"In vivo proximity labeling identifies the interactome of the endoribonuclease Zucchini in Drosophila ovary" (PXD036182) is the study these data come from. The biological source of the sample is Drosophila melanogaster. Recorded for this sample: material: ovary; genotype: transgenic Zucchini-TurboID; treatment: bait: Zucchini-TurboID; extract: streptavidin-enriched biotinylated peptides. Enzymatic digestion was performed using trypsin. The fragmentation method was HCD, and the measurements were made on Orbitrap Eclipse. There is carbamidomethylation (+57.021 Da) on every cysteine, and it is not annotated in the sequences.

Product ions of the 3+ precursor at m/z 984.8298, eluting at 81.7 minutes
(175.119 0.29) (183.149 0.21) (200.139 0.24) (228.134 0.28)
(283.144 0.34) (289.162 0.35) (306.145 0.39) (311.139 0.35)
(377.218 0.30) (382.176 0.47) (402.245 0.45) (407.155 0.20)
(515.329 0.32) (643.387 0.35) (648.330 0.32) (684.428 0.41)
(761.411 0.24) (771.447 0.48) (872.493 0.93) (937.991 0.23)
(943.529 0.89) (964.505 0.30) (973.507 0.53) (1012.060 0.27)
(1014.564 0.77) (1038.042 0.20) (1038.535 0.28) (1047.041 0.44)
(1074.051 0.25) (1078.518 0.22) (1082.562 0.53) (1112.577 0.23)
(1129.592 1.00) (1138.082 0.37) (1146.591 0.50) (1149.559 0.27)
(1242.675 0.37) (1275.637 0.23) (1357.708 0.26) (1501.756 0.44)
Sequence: TFGVPIAYHQAVQFMLADMAIGVETSR (toss-up)
Neutral mass: 2951.468 Da
Interpreted peaks: {"175.119": "y(1)", "648.330": "y(6)", "761.411": "y(7)", "1078.518": "y(10)", "1149.559": "y(11)", "306.145": "b(3)", "937.991": "b(17)++"}
Likely co-fragmented peptide: QVAGSMKLELAQYREVAAFAQFGSDLDAATQQLLNR, 4+, precursor 985.76. Ions: b(2) 228.134, y(2) 289.162, y(3) 402.245, y(4) 515.329, y(5) 643.387, y(6) 771.447, y(7) 872.493, y(8) 943.529, y(9) 1014.564, y(10) 1129.592, y(11) 1242.675, y(12) 1357.708, y(14) 1501.756